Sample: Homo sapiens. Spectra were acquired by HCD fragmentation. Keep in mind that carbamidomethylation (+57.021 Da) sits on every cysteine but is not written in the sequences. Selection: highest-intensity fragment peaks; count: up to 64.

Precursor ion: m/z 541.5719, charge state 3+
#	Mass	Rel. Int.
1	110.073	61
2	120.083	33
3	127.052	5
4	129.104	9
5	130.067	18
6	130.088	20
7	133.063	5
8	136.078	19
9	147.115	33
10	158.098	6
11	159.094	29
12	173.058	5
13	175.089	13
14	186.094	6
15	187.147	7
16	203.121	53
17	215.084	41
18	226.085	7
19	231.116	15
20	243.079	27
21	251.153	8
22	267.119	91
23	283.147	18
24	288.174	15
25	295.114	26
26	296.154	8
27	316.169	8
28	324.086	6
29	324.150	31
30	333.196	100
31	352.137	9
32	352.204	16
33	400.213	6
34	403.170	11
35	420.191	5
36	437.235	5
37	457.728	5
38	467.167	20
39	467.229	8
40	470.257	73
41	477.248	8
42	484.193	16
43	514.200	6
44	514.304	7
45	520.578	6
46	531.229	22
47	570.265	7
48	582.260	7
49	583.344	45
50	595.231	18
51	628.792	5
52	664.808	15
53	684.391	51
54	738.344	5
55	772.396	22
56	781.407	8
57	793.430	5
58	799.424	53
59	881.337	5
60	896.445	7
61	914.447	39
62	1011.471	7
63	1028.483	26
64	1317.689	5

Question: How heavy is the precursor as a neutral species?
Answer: That works out to 1621.694 Da: (m/z − 1.00728) × 3.

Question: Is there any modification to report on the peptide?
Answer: Yes. Modification entry: oxidation on M1.

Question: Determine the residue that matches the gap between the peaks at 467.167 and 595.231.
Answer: The spacing of 128.064 matches glutamine (Q), whose residue mass is 128.059.

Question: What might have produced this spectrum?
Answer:
  M(ox)FGDQNDDTLHWK [99%]

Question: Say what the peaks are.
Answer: 333.196 [y2], 267.119 [a2], 470.257 [y3], 110.073 [H immonium], 799.424 [y6], 684.391 [y5], 583.344 [y4], 914.447 [y7], 147.115 [y1], 120.083 [F immonium], 324.150 [int(HW)], 159.094 [W immonium], 1028.483 [y8], 295.114 [b2], 531.229 [b5-CH4SO], 130.088 [y1-NH3], 467.167 [b4], 595.231 [b5], 352.204 [int(TLH)], 231.116 [b2-CH4SO], 664.808 [y11 2+], 403.170 [b4-CH4SO], 129.104 [y1-H2O], 352.137 [b3], 316.169 [y2-NH3], 467.229 [int(DTLH)], 781.407 [y6-H2O], 251.153 [int(LH)], 296.154 [int(HW-CO)], 570.265 [y9-NH3 2+], 896.445 [y7-H2O], 1011.471 [y8-NH3], 400.213 [y6 2+], 437.235 [int(LHW)], 173.058 [int(GD)], 738.344 [y12 2+], 457.728 [y7 2+]